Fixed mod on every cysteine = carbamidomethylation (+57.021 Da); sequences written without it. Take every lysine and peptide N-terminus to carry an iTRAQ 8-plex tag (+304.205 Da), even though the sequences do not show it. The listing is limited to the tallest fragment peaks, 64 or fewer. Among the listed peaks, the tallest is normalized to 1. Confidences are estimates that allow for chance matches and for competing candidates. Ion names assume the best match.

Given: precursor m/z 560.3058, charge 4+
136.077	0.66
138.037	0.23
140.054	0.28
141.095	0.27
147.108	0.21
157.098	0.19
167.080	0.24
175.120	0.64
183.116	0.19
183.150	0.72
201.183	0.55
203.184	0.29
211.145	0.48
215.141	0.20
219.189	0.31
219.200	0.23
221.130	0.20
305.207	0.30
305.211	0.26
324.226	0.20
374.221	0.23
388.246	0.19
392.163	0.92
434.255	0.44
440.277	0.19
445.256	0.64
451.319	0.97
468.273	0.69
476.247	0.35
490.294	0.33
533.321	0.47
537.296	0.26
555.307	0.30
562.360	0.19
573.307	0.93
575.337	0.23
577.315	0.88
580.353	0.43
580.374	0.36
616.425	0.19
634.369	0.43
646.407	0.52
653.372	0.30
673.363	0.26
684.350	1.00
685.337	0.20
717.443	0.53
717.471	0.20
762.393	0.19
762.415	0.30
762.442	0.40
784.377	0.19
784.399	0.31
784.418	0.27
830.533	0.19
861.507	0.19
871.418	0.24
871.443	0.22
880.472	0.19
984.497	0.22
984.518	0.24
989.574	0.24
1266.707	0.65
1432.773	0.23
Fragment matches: 175.120 y1 +R | 374.221 y3 +AQ | 445.256 y4 +A | 673.363 y6 +LD | 634.369 b3 +TID | 762.442 b4 +Q | 861.507 b5 +V | 989.574 b6 +Q
Proposed peptides:
- TIDQVQVVGSSFLDAAQR 0.90
Mods: only the fixed ones | Chemical formula: C90[13C]7H160N27[15N]O32 | Calculated mass: 2237.1959 Da | Share of listed intensity explained: 13% | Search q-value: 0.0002 | Precursor neutral mass: 2237.194 Da | Order taken from the database: T1-D3, V7-F12, L13-D14, A16-Q17

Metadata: The sample was sourced from Arachis hypogaea. Conditions of this sample: run type: fraction series; material: shell; extract: high-pH reversed-phase peptide fraction; itraq channels: mixed treatment conditions. The sample was digested using trypsin. Spectra were acquired on TripleTOF 5600.